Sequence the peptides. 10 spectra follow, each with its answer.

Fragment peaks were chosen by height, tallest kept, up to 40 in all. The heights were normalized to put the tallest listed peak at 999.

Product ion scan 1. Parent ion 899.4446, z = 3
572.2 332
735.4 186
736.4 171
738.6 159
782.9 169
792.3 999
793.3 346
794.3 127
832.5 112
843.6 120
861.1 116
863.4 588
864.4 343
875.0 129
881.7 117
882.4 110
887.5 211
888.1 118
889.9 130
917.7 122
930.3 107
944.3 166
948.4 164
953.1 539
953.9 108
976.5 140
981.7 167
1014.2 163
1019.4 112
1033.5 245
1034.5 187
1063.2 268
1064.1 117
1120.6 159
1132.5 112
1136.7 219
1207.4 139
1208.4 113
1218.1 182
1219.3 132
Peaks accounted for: [(572.2, "y4"), (735.4, "y5"), (782.9, "y15^2"), (792.3, "y6"), (793.3, "y6+i"), (832.5, "b16^2"), (861.1, "b17^2"), (863.4, "y7"), (864.4, "y7+i"), (875.0, "y17^2"), (917.7, "b18^2"), (948.4, "b8"), (953.1, "b19^2"), (976.5, "y8"), (981.7, "b20^2"), (1019.4, "b9"), (1033.5, "y9"), (1034.5, "y9+i"), (1063.2, "b21^2"), (1120.6, "y10"), (1132.5, "b10"), (1136.7, "b22^2"), (1218.1, "b23^2")]
Proposed sequence: FKTEDEVVALANATSSGLAGYFYSR - 99%

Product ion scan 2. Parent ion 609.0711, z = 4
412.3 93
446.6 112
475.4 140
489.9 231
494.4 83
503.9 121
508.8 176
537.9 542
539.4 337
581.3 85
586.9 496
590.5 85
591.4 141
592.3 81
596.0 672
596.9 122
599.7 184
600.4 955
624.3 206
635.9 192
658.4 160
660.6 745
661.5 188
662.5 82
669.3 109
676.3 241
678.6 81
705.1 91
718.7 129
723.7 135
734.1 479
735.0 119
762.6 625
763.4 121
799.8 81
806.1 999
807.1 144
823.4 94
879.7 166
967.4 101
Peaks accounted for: [(489.9, "y13^3"), (503.9, "y9^2"), (508.8, "y14^3"), (537.9, "y15^3"), (539.4, "y10^2"), (586.9, "y16^3"), (596.0, "y11^2"), (635.9, "y17^3"), (658.4, "b6-18"), (660.6, "y12^2"), (676.3, "b6"), (734.1, "y13^2"), (762.6, "y14^2"), (806.1, "y15^2"), (823.4, "b7"), (879.7, "y16^2"), (967.4, "b9")]
Proposed sequence: QDIATFFSGFEIAPHGIMKPVK - 99%

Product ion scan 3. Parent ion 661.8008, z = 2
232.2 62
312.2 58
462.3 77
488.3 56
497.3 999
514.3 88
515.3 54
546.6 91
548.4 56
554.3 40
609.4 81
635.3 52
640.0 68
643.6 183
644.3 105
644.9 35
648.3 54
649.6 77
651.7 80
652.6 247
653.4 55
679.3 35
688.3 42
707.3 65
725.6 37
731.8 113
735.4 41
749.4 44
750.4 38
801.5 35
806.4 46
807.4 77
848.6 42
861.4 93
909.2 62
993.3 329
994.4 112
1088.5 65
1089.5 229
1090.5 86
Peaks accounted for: [(312.2, "b3-18"), (462.3, "y4"), (497.3, "y8^2"), (546.6, "y9^2"), (648.3, "y5"), (652.6, "parent-18^2"), (749.4, "y6"), (861.4, "b7"), (993.3, "y8"), (994.4, "y8+i")]
Proposed sequence: ETVPM(+15.99)TWEDAK - 99%

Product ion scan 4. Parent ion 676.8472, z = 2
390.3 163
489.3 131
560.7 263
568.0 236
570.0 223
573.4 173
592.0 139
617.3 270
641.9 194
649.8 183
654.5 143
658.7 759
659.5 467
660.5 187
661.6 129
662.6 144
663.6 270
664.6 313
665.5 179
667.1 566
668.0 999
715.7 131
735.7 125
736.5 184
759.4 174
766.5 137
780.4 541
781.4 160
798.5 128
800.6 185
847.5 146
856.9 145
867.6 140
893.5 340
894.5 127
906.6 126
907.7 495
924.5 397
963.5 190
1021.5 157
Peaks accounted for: [(390.3, "y3"), (489.3, "y4"), (568.0, "y9^2"), (573.4, "b5"), (617.3, "y5"), (668.0, "parent-18^2"), (736.5, "b6"), (780.4, "y6"), (781.4, "y6+i"), (847.5, "b7-17"), (893.5, "y7"), (894.5, "y7+i"), (963.5, "b8"), (1021.5, "y8")]
Proposed sequence: MSLQLYQVDQK - 99%

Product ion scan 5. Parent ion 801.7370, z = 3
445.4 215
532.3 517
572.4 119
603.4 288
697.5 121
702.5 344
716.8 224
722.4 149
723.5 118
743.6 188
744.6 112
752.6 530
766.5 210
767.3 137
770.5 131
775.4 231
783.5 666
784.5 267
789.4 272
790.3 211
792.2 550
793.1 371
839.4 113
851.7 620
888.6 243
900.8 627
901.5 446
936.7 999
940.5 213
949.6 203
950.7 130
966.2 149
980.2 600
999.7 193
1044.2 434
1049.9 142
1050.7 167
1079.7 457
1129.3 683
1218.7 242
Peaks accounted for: [(445.4, "y5"), (532.3, "y6"), (603.4, "y7"), (702.5, "y8"), (716.8, "b17^2"), (743.6, "b18-18^2"), (752.6, "b18^2"), (851.7, "b20^2"), (900.8, "y10 or b21^2"), (936.7, "b22^2"), (940.5, "b12-18"), (966.2, "y22^2"), (980.2, "b23^2"), (999.7, "b24-18^2"), (1044.2, "b25^2"), (1079.7, "b26^2"), (1129.3, "b27^2")]
Proposed sequence: GGTVSAGNASGVC(+57.02)DGAAAVVVASGAAVK - 90%

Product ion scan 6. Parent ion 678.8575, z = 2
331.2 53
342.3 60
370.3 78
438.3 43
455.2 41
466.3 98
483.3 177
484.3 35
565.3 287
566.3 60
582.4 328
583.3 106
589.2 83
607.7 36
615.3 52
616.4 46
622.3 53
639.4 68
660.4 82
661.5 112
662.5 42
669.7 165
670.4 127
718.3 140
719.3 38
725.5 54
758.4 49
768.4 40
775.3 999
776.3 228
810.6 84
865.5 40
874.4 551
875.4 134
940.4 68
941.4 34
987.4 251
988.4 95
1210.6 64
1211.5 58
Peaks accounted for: [(342.3, "a4"), (370.3, "b4"), (455.2, "a5"), (466.3, "b5-17"), (483.3, "b5"), (484.3, "b5+i"), (565.3, "b6-17"), (566.3, "b6-17+i"), (582.4, "b6"), (583.3, "b6+i"), (589.2, "y5"), (607.7, "y11^2"), (622.3, "b7-17"), (639.4, "b7"), (669.7, "parent-18^2"), (718.3, "y6"), (719.3, "y6+i"), (758.4, "y7-17"), (768.4, "b8"), (775.3, "y7"), (776.3, "y7+i"), (865.5, "b9-17"), (874.4, "y8"), (875.4, "y8+i"), (987.4, "y9"), (988.4, "y9+i"), (1210.6, "b12"), (1211.5, "b12+i")]
Proposed sequence: AANILVGENNDVK - 99%

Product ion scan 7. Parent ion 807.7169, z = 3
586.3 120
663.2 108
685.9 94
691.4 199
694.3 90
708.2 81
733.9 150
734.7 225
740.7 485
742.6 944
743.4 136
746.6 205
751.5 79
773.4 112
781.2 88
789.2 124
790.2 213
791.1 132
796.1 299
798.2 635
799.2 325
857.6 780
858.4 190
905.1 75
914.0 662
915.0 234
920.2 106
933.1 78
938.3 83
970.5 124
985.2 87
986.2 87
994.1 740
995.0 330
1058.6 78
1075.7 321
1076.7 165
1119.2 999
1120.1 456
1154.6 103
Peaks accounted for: [(663.2, "y19^3 or b12-18^2"), (694.3, "y14^2"), (708.2, "b6"), (742.6, "y15^2"), (746.6, "y21^3"), (773.4, "b14^2"), (857.6, "y17^2"), (905.1, "y18-18^2"), (914.0, "y18^2"), (938.3, "b8"), (994.1, "y19^2"), (1075.7, "y20^2"), (1119.2, "y21^2"), (1154.6, "y22^2")]
Proposed sequence: LASYC(+57.02)LTEPNHGSDAANLSTTAK - 90%

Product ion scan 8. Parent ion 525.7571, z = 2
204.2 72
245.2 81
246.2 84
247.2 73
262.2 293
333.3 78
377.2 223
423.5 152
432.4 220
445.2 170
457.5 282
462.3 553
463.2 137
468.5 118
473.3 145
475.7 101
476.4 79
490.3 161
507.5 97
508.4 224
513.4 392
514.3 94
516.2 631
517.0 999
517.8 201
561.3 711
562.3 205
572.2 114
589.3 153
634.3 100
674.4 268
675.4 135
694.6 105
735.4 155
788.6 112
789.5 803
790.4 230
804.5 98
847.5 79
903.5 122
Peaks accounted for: [(204.2, "y2"), (245.2, "b2-17"), (262.2, "b2"), (333.3, "y3"), (377.2, "b3"), (445.2, "y4-17"), (462.3, "y4"), (463.2, "y4+i"), (473.3, "b4-17"), (490.3, "b4"), (517.0, "parent-18^2"), (561.3, "y5"), (562.3, "y5+i"), (572.2, "b5-17"), (589.3, "b5"), (674.4, "y6"), (675.4, "y6+i"), (789.5, "y7"), (790.4, "y7+i"), (847.5, "b7"), (903.5, "y8")]
Proposed sequence: FNDLVEEGK - 99%

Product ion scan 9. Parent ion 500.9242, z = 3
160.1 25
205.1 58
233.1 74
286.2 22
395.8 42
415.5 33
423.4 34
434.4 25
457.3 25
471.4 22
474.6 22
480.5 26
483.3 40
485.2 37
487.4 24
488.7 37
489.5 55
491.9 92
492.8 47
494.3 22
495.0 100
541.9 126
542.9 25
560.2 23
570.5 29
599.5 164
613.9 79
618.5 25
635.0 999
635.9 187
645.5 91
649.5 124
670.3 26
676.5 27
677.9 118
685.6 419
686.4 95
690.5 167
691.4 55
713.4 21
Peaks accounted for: [(205.1, "a2"), (233.1, "b2"), (471.4, "b9^2"), (495.0, "parent-18^3"), (541.9, "y9^2"), (560.2, "y4"), (599.5, "y10^2"), (635.0, "y11^2"), (685.6, "y12^2")]
Proposed sequence: MTADGRLPVEQQR - 90%

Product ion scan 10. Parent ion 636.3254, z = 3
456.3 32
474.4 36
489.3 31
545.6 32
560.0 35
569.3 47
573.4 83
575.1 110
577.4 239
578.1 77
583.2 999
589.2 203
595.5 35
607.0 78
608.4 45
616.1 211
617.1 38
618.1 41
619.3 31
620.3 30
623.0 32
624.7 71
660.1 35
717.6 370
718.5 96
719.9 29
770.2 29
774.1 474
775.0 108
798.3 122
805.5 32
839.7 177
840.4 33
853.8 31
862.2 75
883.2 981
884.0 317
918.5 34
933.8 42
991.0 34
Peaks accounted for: [(474.4, "b5"), (589.2, "y15^3 or b6"), (595.5, "y10^2"), (608.4, "b11^2"), (660.1, "y11^2"), (717.6, "y12^2"), (774.1, "y13^2"), (839.7, "y14^2"), (883.2, "y15^2")]
Proposed sequence: AASMIDEVLERVEMSVK - 99%

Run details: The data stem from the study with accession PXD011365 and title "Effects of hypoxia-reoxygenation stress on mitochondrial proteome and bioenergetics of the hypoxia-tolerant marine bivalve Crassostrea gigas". The sample material stems from Magallana gigas. The proteins underwent trypsin digestion. Expect fragment mass errors of up to 0.5 m/z.